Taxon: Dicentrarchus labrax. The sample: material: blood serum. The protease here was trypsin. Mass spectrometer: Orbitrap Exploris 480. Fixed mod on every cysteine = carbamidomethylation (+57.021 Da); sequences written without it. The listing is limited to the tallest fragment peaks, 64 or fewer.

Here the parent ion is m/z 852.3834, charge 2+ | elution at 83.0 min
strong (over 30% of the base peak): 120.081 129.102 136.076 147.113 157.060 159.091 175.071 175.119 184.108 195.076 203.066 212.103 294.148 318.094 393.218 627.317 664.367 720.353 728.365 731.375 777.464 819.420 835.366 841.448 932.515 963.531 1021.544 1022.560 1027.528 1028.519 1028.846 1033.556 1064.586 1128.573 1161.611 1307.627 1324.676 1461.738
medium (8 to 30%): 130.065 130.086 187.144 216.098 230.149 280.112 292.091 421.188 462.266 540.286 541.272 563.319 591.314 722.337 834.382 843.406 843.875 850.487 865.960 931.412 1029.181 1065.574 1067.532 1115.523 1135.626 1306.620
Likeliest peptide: SDDSGNTWLTSFVM[Oxidation]K
Conf.: confident, 99%
Runners-up: nothing close
Calculated monoisotopic mass: 1702.7509 Da | Mass error: +0.8 ppm | Intensity explained: 41% | Cleavages seen: 11 of 14 | Protein match: Alpha-2-macroglobulin (LOC127362918, A0A8P4G962) | Location: 1080-1094 | Species: Dicentrarchus labrax | Neutral mass: 1702.752 Da
Assigned peaks: 147.113 -> y1; 294.148 -> y2; 393.218 -> y3; 540.286 -> y4; 627.317 -> y5; 728.365 -> y6; 841.448 -> y7; 1027.528 -> y8; 1128.573 -> y9; 203.066 -> b2; 318.094 -> b3; 129.102 -> y1-H2O; 130.086 -> y1-NH3; 230.149 -> y2-CH4SO; 563.319 -> y5-CH4SO; 664.367 -> y6-CH4SO; 963.531 -> y8-CH4SO; 175.071 -> a2; 843.875 -> precursor-NH3++; 120.081 -> immonium F; 159.091 -> immonium W